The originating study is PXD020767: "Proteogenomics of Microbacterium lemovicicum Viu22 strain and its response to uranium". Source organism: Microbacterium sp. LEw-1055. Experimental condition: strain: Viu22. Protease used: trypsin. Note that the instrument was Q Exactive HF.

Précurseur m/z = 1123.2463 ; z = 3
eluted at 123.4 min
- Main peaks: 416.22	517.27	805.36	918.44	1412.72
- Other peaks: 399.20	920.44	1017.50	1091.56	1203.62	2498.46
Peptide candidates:
1. LGAVGYAESEILPAPITADSPLGQVIGC(cam)ATPGSR (low, 60%)
Ion assignments: y(4) 416.22, y(5) +T 517.27, y(8) +GC(cam)A 805.36, y(9) +I 918.44, y(10) +V 1017.50, y(14) 1412.72, b(12) 1203.62, y(4)-NH3 399.20